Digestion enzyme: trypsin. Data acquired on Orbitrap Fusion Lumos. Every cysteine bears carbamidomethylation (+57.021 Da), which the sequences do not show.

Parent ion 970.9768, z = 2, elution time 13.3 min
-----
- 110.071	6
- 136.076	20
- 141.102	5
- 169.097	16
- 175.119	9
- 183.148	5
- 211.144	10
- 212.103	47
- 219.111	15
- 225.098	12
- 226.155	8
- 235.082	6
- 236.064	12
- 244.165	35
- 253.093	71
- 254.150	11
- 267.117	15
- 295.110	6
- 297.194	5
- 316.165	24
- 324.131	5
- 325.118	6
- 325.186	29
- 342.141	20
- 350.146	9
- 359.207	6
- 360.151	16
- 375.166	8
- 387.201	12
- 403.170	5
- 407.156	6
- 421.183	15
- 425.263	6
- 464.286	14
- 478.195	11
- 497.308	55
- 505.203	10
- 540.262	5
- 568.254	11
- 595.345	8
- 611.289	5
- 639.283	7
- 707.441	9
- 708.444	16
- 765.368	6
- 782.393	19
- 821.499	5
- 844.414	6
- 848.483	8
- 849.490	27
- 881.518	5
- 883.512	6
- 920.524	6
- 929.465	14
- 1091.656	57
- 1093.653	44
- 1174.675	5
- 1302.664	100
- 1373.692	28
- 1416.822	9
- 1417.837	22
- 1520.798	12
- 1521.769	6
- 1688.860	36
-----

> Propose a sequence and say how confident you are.
#1 DHPAFAPLYFPMELHR	near certain, 99%

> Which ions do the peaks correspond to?
* 110.071 = imm(H)
* 136.076 = imm(Y)
* 175.119 = y1
* 225.098 = a2
* 235.082 = b2-18
* 253.093 = b2
* 316.165 = int(PAF)
* 350.146 = b3
* 387.201 = int(PAFA)
* 403.170 = b4-18
* 421.183 = b4
* 425.263 = y3
* 568.254 = b5
* 611.289 = a6
* 639.283 = b6
* 765.368 = y6-17
* 782.393 = y6
* 929.465 = y7
* 1302.664 = y10
* 1373.692 = y11
* 1688.860 = y14

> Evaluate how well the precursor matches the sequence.
Against the calculated m/z of 970.9774, the error is -0.7 ppm.

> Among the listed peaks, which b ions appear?
b2, b3, b4, b5 and b6.

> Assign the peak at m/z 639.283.
m/z 639.283: b6, the first 6 residues (DHPAFA), charge 1+.